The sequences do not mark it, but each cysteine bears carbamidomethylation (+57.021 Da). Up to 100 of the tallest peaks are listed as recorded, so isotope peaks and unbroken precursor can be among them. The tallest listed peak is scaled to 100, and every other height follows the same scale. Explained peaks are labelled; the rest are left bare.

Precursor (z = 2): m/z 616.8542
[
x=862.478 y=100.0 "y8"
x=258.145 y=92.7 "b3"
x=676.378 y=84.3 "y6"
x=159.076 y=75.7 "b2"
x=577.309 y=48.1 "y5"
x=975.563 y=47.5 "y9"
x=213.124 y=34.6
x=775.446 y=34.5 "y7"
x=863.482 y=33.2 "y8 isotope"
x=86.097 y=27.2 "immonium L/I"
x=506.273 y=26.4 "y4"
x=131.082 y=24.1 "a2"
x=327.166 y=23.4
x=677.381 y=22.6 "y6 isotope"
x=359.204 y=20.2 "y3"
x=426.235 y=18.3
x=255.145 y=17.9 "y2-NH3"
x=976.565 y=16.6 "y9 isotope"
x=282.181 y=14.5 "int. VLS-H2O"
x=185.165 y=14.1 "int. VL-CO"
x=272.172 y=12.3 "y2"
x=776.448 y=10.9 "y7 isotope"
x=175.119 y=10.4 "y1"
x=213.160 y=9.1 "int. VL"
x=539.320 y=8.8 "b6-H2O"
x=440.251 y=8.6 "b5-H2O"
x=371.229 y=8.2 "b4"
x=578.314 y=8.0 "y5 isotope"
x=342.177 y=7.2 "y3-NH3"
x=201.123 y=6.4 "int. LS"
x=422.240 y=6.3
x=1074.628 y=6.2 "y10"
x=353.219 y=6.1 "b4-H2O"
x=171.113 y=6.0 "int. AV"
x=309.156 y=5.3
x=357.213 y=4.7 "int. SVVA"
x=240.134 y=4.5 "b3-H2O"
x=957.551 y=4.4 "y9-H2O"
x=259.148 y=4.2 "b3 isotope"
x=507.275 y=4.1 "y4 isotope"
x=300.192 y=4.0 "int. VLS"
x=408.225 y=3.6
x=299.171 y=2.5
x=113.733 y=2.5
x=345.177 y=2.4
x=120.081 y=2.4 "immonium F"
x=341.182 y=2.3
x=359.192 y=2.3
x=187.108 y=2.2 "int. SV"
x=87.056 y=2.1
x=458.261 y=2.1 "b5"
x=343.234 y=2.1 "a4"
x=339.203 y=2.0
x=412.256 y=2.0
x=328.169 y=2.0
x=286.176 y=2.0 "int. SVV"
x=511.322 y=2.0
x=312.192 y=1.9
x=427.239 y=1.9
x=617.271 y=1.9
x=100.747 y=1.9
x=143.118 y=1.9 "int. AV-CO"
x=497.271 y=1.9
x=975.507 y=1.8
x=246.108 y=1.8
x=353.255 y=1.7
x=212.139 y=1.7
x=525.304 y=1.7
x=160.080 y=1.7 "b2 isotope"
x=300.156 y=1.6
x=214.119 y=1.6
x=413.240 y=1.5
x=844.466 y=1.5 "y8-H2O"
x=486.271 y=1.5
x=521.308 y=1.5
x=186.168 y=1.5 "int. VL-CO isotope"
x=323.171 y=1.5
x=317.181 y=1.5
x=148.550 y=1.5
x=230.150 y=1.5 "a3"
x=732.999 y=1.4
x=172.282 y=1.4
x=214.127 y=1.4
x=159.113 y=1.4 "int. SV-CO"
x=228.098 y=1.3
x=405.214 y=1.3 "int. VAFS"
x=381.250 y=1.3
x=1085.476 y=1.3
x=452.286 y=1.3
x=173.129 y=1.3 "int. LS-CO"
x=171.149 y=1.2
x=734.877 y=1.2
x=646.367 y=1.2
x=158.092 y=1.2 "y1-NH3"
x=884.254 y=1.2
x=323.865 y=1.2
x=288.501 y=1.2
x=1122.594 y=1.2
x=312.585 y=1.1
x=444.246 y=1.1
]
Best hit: SAVLSVVAFSPR
Confidence: very strong, 99%
Calculated mass: 1231.6925 Da
Intensity explained: 84%
Bonds covered: 10 of 11
Observed mass: 1231.694 Da
Residues whose order the peaks leave open: S1-A2

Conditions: The protease used was trypsin. These spectra were measured on Q Exactive.